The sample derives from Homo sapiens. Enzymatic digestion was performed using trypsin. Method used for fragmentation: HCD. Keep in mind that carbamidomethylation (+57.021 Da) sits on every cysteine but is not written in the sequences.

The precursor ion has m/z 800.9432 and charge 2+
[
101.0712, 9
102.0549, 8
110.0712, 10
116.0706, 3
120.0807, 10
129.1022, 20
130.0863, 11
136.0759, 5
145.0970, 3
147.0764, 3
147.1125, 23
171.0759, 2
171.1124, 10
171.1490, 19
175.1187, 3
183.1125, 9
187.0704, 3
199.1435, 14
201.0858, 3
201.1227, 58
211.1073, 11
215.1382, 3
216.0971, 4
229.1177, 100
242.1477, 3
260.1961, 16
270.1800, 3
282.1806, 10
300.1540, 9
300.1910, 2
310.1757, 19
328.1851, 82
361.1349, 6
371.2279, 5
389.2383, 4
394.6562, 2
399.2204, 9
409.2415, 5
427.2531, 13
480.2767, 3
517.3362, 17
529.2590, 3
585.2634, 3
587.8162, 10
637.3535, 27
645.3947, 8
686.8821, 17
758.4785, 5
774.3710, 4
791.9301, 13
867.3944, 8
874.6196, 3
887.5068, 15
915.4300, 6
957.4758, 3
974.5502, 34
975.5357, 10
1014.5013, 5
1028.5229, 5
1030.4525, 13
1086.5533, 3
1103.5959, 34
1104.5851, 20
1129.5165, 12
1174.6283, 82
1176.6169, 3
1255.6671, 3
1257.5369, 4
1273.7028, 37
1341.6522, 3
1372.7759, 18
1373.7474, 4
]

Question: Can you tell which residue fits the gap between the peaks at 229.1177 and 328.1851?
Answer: The step is 99.0674; valine (V) has residue mass 99.0684 and matches it.

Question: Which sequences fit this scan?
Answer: EVVVAESELQKELK 99%

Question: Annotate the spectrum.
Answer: 229.1177 is b2 | 1174.6283 is y10 | 328.1851 is b3 | 201.1227 is a2 | 1273.7028 is y11 | 1103.5959 is y9 | 974.5502 is y8 | 637.3535 is y11^2 | 147.1125 is y1 | 129.1022 is y1-H2O | 310.1757 is b3-H2O | 171.1490 is internal VV-CO | 1372.7759 is y12 | 686.8821 is y12^2 | 517.3362 is y4 | 260.1961 is y2 | 887.5068 is y7 | 199.1435 is internal VV | 427.2531 is b4 | 791.9301 is prec-H2O^2 | 130.0863 is y1-NH3 | 211.1073 is b2-H2O | 587.8162 is y10^2 | 171.1124 is internal VA | 300.1540 is internal VAE | 101.0712 is immonium Q | 399.2204 is internal VVAE | 645.3947 is y5 | 102.0549 is a1 | 371.2279 is y3-H2O | 409.2415 is b4-H2O | 758.4785 is y6 | 389.2383 is y3 | 270.1800 is internal VVA | 1086.5533 is y9-NH3 | 1255.6671 is y11-H2O | 480.2767 is b5-H2O | 201.0858 is internal AE | 242.1477 is internal LQ | 300.1910 is a3